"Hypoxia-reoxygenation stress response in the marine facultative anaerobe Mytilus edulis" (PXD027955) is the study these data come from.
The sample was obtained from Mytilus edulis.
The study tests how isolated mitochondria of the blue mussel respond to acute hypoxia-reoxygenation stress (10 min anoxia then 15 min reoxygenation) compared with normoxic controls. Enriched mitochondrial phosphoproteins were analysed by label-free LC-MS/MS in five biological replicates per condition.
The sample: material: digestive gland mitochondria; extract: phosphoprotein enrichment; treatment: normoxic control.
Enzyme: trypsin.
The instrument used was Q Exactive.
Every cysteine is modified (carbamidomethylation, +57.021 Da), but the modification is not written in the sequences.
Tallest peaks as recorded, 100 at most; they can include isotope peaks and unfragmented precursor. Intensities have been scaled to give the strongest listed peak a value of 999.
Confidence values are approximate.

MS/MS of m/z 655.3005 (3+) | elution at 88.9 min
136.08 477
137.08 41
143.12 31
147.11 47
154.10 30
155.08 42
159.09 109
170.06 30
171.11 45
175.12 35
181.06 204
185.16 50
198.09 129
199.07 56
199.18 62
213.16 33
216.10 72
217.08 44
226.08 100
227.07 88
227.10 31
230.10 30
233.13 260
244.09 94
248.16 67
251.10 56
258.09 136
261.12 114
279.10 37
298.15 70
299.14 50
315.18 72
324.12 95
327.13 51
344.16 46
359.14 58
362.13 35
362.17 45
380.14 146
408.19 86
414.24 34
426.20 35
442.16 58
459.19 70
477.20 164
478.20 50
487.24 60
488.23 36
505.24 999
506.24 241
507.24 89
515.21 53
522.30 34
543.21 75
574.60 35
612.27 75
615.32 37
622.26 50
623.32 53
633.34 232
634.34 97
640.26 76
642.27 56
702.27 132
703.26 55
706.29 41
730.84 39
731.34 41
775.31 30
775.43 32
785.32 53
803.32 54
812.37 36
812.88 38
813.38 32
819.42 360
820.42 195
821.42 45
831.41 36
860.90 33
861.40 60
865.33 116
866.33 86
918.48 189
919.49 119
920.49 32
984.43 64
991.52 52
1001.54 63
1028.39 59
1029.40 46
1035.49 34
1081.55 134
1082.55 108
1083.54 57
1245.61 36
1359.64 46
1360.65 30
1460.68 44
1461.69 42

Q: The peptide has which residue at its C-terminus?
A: K, lysine.

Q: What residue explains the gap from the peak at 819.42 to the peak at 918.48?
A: The spacing of 99.06 matches valine (V), whose residue mass is 99.07.

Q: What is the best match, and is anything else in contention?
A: QDPYTDYYVWKPCTK (near certain)

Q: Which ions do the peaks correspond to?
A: 147.11 y1 +K, 248.16 y2 +T, 408.19 y3 +C, 505.24 y4 +P, 633.34 y5 +K, 819.42 y6 +W, 918.48 y7 +V, 1081.55 y8 +Y, 1359.64 y10 +DY, 1460.68 y11 +T, 730.84 y11++, 812.37 y12++ +Y, 860.90 y13++ +P, 244.09 b2 +QD, 487.24 y4-H2O, 615.32 y5-H2O, 226.08 b2-H2O, 227.07 b2-NH3, 324.12 b3-NH3, 702.27 b6-H2O, 865.33 b7-H2O, 1028.39 b8-H2O, 216.10 a2, 199.07 int TD-H2O, 217.08 int TD, 230.10 int PC-CO, 233.13 int PY-CO, 251.10 int DY-CO, 258.09 int PC, 261.12 int PY, 279.10 int DY, 299.14 int YY-CO, 315.18 int WK, 327.13 int YY, 344.16 int PYT-H2O, 359.14 int PCT, 362.13 int YTD-H2O, 362.17 int PYT, 380.14 int YTD, 426.20 int YYV, 442.16 int DYY, 477.20 int DPYT, 543.21 int YTDY, 640.26 int PYTDY, 803.32 int PYTDYY, 136.08 imm Y, 159.09 imm W, 137.08 imm Y M+1, 478.20 int DPYT M+1, 506.24 y4 M+1, 507.24 y4 M+2, 634.34 y5 M+1, 731.34 y11++ M+1, 812.88 y12++ M+1, 813.38 y12++ M+2, 820.42 y6 M+1, 821.42 y6 M+2, 861.40 y13++ M+1, 866.33 b7-H2O M+1, 919.49 y7 M+1, 920.49 y7 M+2, 1082.55 y8 M+1, 1360.65 y10 M+1

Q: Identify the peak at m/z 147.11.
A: Identity of m/z 147.11: y1 - the last residue (K), charge 1+.